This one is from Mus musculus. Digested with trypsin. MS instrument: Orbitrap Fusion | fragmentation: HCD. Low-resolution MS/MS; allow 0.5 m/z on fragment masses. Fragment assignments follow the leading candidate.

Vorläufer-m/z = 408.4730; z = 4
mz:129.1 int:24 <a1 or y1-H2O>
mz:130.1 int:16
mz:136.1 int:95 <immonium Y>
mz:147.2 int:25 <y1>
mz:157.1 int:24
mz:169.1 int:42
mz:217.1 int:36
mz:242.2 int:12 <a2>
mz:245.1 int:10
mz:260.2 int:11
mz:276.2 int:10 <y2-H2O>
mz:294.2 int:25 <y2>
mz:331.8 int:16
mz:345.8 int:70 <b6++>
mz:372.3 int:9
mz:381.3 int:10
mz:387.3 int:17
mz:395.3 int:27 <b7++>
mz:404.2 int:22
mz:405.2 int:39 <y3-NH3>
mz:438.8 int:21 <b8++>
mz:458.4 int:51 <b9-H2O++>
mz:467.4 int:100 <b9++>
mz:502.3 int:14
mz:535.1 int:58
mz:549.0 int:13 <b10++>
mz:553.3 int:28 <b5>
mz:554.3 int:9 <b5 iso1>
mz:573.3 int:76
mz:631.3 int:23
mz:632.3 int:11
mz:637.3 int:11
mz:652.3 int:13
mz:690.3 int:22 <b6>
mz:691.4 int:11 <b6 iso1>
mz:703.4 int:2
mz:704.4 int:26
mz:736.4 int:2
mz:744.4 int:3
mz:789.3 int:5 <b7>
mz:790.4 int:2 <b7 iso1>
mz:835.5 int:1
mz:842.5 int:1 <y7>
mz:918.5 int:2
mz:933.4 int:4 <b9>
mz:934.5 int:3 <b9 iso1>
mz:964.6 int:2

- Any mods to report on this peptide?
  Negative.

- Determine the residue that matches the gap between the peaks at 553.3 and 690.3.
  The difference is 137.0, which corresponds to histidine (H), residue mass 137.1.

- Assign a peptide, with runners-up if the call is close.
  RLPADHVSGYLQFK (near certain, 99%)

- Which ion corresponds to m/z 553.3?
  The identity of the m/z 553.3 peak is b5: the first 5 residues (RLPAD), charge 1+.